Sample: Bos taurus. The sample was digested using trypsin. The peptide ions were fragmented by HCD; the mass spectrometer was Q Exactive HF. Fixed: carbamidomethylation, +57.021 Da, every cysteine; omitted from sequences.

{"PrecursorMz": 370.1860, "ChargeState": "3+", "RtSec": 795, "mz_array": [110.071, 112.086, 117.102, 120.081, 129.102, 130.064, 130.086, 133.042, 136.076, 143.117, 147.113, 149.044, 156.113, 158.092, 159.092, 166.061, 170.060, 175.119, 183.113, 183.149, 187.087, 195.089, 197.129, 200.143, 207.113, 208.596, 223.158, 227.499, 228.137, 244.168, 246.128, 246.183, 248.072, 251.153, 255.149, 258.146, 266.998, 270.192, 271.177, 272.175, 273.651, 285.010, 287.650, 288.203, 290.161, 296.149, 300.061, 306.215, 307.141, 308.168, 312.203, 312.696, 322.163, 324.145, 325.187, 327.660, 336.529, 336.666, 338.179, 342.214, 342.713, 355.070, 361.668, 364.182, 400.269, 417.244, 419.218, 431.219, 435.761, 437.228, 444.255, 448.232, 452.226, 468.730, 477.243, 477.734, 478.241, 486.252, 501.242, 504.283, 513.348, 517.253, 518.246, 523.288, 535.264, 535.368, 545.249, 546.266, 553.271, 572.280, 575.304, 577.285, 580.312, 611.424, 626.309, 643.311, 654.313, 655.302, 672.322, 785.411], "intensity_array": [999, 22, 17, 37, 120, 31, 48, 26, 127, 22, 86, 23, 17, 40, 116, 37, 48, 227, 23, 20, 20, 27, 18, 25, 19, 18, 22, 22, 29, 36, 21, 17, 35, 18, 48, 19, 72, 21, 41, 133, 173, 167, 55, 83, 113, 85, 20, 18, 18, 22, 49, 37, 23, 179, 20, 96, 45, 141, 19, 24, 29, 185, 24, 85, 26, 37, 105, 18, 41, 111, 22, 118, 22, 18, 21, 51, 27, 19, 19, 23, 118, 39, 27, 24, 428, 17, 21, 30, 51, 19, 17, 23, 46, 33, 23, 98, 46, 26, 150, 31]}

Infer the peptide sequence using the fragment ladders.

Precursor record: m/z 370.1860 | charge 3+ | neutral mass 1107.536 Da.

In the y series, reading runs from the C-terminus and begins at water plus a proton (19.018):
y1 175.119: +156.101 = R
y2 288.203: +113.084 = L/I
y3 448.232: +160.029 = C(+57.02)
y4 535.264: +87.032 = S
y5 672.322: +137.058 = H
y6 785.411: +113.089 = L/I
Gap between the last y ion and the whole peptide (MH+): 323.13 = possibly H + W

b ions read from the N-terminal end; the starting point is a proton (1.007):
b2 324.145: +323.138 = possibly H + W
b3 437.228: +113.083 = L/I

That gives {323.138}LHSCLR; these steps do not settle the rest. L = Leu or Ile.

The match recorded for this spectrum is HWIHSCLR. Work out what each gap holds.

323.138 Da is HW, whose residues add up to 323.138.
Whole peptide: calculated 1107.540 Da, measured 1107.536.

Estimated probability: 99%
Annotation:
110.07 Imm-H
112.09 Imm-R-17
133.04 Imm-C(cam)
158.09 y(1)-17
159.09 Imm-W
175.12 y(1)
248.07 SC internal
270.19 y(2)-18
271.18 y(2)-17
287.65 b(4)^2
288.20 y(2)
296.15 a(2)
322.16 b(5)-18^2
324.15 b(2)
327.66 y(5)-18^2
336.67 y(5)^2
338.18 IHS internal
364.18 p-18^3
419.22 b(3)-18
437.23 b(3)
448.23 y(3)
477.24 y(7)-18^2
477.73 y(7)-17^2
486.25 y(7)^2
517.25 y(4)-18
518.25 y(4)-17
535.26 y(4)
643.31 b(5)-18
654.31 y(5)-18
655.30 y(5)-17
672.32 y(5)
785.41 y(6)